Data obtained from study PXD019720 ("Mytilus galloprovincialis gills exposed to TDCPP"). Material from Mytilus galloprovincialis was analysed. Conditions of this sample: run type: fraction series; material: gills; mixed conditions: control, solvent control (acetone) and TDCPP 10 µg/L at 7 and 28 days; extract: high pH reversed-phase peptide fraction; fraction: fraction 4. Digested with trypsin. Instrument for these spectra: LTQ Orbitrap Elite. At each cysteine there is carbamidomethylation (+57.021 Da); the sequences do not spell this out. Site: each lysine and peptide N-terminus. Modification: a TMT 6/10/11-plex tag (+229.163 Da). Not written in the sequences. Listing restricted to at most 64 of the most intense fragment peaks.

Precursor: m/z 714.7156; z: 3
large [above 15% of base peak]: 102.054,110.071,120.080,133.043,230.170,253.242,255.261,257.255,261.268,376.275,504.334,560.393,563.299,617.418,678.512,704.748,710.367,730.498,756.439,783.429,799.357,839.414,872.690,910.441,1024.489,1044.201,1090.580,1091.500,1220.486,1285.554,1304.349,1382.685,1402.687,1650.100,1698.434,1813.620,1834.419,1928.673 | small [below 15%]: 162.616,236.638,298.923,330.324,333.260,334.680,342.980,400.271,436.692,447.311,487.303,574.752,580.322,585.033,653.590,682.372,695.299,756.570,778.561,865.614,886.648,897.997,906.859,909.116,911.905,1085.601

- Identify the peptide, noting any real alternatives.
  EFGFEANCEVLLQK - almost certain, 99%

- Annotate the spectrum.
  102.05 imm E, 120.08 imm F, 133.04 imm C(cam), 230.17 whole tag, 376.28 y1, 487.30 y2-NH3, 504.33 y2, 563.30 b3, 617.42 y3, 682.37 a4, 710.37 b4, 730.50 y4, 839.41 b5, 910.44 b6, 1024.49 b7

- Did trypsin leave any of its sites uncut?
  Zero.

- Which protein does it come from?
  Fibrillin 1 (MGAL_10B019865, A0A8B6FAX5), residues 91 to 104.

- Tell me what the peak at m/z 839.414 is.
  Ion: b5. m/z: 839.414. Corresponds to the first 5 residues (EFGFE), charge 1+.